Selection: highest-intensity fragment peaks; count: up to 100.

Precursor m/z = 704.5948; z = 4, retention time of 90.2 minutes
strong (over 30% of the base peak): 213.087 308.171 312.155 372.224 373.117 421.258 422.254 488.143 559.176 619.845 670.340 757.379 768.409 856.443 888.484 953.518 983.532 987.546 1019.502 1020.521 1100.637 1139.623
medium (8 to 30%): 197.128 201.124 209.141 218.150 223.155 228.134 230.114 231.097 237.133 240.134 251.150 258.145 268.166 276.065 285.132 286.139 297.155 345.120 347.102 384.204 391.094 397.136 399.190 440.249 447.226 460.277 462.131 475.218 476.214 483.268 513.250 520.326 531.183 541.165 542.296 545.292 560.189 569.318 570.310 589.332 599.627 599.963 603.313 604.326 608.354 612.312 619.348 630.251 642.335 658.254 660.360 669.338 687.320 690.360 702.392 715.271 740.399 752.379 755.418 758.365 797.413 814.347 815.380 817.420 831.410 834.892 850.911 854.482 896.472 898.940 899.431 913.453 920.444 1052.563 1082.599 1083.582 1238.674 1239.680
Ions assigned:
372.224: y3
608.354: y5
755.418: y6
854.482: y7
983.532: y8
1082.599: y9
1139.623: y10
570.310: y10^2
1238.674: y11
619.845: y11^2
898.940: y16^2
599.627: y16^3
545.292: b5
642.335: b6
757.379: b7
856.443: b8
1019.502: b9
815.380: b22^3
483.268: y8-H2O^2
399.190: b4-H2O
228.134: internal AVG
286.139: internal DAV
312.155: internal PDV
347.102: internal C[Carbamidomethyl]DA
373.117: internal PDC[Carbamidomethyl]
384.204: internal VFH
391.094: internal DC[Carbamidomethyl]D
422.254: internal HVK[Carbamidomethyl]
440.249: internal KPDV
462.131: internal DC[Carbamidomethyl]DA
475.218: internal PDVY
488.143: internal PDC[Carbamidomethyl]D
569.318: internal FHVK[Carbamidomethyl]
658.254: internal PDC[Carbamidomethyl]DAV
599.963: y16^3 iso1
1239.680: y11 iso1
Hits:
1) VSTEKPDVYPDC[Carbamidomethyl]DAVGVEVFHVK[Carbamidomethyl]PA (leaning, 65%)
2) VSTEKPDVYPDC[Carbamidomethyl]DAVGVEVFH[Carbamidomethyl]VKPA (doubtful, 5%)
The fragments leave the site open.

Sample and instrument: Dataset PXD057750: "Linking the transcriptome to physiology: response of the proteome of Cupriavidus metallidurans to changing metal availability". Species: Cupriavidus metallidurans CH34. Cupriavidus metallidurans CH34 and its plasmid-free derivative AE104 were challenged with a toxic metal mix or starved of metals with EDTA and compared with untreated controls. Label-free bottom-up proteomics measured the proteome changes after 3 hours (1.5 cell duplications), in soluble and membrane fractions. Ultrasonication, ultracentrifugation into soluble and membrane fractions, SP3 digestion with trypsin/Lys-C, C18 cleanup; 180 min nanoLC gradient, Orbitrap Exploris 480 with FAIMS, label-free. Sample conditions: medium: Tris-buffered mineral salt medium with sodium gluconate. Digestion of the proteins employed trypsin. Recorded with HCD fragmentation (instrument: Orbitrap Exploris 480).